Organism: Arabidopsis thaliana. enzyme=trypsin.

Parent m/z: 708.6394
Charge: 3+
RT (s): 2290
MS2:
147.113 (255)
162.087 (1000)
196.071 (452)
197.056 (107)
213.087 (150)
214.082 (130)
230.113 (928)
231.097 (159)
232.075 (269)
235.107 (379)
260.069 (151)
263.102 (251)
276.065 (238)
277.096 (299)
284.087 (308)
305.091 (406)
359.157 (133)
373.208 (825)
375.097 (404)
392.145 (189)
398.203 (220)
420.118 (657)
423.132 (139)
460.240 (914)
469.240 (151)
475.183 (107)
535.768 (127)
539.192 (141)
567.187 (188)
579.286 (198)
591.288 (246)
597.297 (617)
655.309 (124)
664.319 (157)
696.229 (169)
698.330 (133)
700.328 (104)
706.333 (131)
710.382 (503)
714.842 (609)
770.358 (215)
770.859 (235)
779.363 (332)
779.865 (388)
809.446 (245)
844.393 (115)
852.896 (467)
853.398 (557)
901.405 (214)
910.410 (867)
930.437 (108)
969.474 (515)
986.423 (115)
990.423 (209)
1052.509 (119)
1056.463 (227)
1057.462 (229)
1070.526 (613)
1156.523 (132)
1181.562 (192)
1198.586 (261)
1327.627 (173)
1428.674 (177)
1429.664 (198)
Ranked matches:
#1 [+57.0215]-SC[+57.0215]DFETEQTC[+57.0215]VLHSPEK (leaning, 80%)
Precursor neutral mass: 2122.896 Da
Fragment assignments: 147.113 y1 | 213.087 ET-H2O internal | 230.113 QT internal | 231.097 ET internal | 235.107 DF-CO internal | 263.102 DF internal | 276.065 C[+57.0215]D internal | 277.096 a2 | 305.091 b2 | 359.157 TEQ internal | 373.208 y3 | 392.145 DFE internal | 420.118 b3 | 423.132 C[+57.0215]DF internal | 460.240 y4 | 535.768 y9 2+ | 539.192 a4 | 567.187 b4 | 579.286 y5-H2O | 591.288 y10-NH3 2+ | 597.297 y5 | 655.309 y11-H2O 2+ | 664.319 y11 2+ | 696.229 b5 | 706.333 y12-NH3 2+ | 710.382 y6 | 714.842 y12 2+ | 770.358 y13-H2O 2+ | 770.859 y13-H2O 2+ iso1 | 779.363 y13 2+ | 779.865 y13 2+ iso1 | 809.446 y7 | 852.896 y14 2+ | 853.398 y14 2+ iso1 | 901.405 y15-H2O 2+ | 910.410 y15 2+ | 969.474 y8 | 990.423 y16 2+ | 1052.509 y9-H2O | 1070.526 y9 | 1181.562 y10-NH3 | 1198.586 y10 | 1327.627 y11 | 1428.674 y12